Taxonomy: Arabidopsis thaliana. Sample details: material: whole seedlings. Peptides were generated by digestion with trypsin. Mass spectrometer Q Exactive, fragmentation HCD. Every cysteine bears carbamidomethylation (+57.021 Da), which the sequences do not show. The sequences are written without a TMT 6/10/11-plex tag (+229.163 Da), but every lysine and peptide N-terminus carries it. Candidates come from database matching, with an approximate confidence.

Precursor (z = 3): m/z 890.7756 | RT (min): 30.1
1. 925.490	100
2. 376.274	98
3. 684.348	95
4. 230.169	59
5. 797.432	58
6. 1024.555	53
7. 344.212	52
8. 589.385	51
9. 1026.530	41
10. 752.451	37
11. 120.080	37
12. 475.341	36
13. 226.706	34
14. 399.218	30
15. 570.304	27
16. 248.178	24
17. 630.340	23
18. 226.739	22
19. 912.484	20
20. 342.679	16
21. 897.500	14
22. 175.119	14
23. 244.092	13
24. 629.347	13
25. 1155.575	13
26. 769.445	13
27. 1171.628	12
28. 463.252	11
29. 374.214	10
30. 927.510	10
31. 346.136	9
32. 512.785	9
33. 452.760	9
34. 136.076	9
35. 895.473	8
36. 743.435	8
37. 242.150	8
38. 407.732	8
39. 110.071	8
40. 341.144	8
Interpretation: NPENLQVFTDQENCYNVK, probability 0.99
Modified residues: only the fixed ones
Elemental formula: C110[13C]8H182N28[15N]2O38S
Precursor mass error: -4.2 ppm
Share of listed intensity explained: 76%
Bonds covered: 14 of 17
Assigned peaks: 376.274 y1 | 475.341 y2 | 589.385 y3 | 752.451 y4 | 912.484 y5 | 1026.530 y6 | 1155.575 y7 | 344.212 b1 | 570.304 b3 | 684.348 b4 | 797.432 b5 | 925.490 b6 | 1024.555 b7 | 1171.628 b8 | 769.445 a5 | 897.500 a6 | 242.150 LQ internal | 244.092 EN internal | 341.144 PEN internal | 120.080 imm F | 136.076 imm Y | 230.169 whole tag